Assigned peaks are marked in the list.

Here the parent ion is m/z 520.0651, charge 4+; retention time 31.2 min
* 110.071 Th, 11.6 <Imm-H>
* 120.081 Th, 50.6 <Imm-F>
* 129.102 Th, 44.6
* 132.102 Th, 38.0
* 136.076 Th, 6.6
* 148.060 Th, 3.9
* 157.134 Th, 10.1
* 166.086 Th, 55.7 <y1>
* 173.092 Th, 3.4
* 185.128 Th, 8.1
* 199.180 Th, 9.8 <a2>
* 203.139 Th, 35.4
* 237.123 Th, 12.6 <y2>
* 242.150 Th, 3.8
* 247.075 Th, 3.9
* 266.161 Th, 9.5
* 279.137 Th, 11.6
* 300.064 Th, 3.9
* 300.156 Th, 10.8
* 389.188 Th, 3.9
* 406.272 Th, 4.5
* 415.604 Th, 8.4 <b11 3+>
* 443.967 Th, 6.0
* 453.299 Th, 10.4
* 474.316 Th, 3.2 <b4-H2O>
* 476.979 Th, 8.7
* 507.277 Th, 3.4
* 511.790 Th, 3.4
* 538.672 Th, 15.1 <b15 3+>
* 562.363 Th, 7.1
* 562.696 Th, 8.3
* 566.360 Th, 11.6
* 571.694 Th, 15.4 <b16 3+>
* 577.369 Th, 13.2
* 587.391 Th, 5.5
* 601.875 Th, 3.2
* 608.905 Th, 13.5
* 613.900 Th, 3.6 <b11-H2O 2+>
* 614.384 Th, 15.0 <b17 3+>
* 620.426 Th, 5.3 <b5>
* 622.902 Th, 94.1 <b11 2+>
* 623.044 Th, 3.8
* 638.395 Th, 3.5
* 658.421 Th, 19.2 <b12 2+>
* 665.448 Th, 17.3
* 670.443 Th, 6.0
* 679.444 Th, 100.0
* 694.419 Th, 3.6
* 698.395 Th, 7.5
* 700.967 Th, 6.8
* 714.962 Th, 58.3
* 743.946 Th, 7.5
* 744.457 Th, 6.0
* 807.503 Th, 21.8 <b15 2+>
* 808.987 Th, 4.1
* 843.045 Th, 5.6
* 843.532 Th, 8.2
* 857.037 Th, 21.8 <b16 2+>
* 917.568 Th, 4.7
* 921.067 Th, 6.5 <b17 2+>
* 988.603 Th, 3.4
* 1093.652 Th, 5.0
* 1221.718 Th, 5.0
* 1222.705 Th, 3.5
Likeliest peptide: LIKHKPSVKGRAQLGVQAF
Match probability: 90%
Molecular formula: C95H161N29O23; Calculated monoisotopic mass: 2076.2320 Da; Error: -0.3 ppm; Share of listed intensity explained: 40%; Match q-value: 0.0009; Protein match: T-complex protein 1 subunit zeta (CCT6A, P40227); Species: Homo sapiens; Precursor neutral mass: 2076.231 Da; Stretches of unproven order: L1-K5, P6-R11, Q13-G15

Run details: Species in the dataset: Escherichia coli and Homo sapiens. Sample conditions: strain: A549; material: cells. Peptides analyzed as is, no protease digest. MS instrument: Orbitrap Exploris 480 | fragmentation: HCD.